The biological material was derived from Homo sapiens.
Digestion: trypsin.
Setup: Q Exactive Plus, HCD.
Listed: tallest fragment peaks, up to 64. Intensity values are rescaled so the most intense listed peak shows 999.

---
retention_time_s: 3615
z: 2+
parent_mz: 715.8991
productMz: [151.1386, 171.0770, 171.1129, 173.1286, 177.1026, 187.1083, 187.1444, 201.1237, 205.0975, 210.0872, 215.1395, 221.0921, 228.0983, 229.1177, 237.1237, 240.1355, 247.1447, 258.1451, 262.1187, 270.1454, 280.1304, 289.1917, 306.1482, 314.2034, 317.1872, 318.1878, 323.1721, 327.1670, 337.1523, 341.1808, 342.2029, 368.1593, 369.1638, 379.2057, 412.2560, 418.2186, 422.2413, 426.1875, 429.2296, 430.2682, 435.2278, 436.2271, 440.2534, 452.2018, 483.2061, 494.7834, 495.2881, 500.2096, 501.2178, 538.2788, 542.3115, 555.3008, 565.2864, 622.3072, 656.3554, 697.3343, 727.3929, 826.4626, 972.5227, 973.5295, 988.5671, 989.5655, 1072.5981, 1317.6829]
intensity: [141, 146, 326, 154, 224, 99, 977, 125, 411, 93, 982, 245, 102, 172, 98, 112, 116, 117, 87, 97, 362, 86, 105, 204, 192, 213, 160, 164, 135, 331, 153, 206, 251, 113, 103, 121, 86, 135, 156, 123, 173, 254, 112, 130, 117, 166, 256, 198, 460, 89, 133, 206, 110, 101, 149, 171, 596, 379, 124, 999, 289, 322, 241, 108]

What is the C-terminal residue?
Lysine, i.e. K.

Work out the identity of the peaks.
151.1386 (y1), 314.2034 (y2), 429.2296 (y3), 542.3115 (y4), 656.3554 (y5), 727.3929 (y6), 826.4626 (y7), 973.5295 (y8), 1072.5981 (y9), 171.1129 (b2), 258.1451 (b3), 240.1355 (b3-18), 341.1808 (b4-18), 440.2534 (b5-18)

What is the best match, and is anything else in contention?
LGSTVFVANLDYK[+4.0251]
Estimated probability: 99%
Alternative assignments: none close

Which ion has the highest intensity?
The identity of the m/z 973.5295 peak is y8: the last 8 residues (FVANLDYK), charge 1+.

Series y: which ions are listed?
y1, y2, y3, y4, y5, y6, y7, y8 and y9.

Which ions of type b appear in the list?
b2 and b3.